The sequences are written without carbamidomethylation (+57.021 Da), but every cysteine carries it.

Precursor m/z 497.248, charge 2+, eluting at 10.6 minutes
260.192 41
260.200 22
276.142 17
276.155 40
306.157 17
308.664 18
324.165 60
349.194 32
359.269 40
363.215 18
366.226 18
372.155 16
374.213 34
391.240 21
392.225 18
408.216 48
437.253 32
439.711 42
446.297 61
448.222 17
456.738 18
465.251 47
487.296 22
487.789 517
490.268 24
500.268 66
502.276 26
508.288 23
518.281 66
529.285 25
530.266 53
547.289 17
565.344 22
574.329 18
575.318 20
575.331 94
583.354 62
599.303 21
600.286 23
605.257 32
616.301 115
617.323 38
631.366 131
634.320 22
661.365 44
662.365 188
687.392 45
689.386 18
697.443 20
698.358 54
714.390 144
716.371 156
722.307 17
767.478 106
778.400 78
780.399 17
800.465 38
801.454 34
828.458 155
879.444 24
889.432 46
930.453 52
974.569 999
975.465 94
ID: NTM(+15.99)IELEK
Confidence: very likely, 90%
Modified residues: oxidation on M3
Monoisotopic mass: 992.4848 Da
Explained intensity: 11%
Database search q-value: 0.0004
Protein match: Vacuolar protein-sorting-associated protein 24 (VPS24, P36095)
Protein's organism: Saccharomyces cerevisiae
Measured neutral mass: 992.481 Da
Order taken from the database: E7-K8
What each peak is:
m/z 276.155: y2
m/z 518.281: y4
m/z 631.366: y5
m/z 778.400: y6
m/z 879.444: y7
m/z 605.257: b5
m/z 500.268: y4-H2O
m/z 465.251: prec-CH4SO 2+
Probable co-eluting peptide: ESLSSLQAR (2+, m/z 495.76): y3 374.213, y4 487.296, y5 574.329, y6 661.365

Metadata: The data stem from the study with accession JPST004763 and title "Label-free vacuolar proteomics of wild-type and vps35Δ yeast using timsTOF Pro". Sample from Saccharomyces cerevisiae. Recorded for this sample: strain: BY4741; material: isolated vacuoles; genotype: vps35 deletion; time: stationary phase. For digestion, trypsin was used. Instrument of acquisition: timsTOF Pro.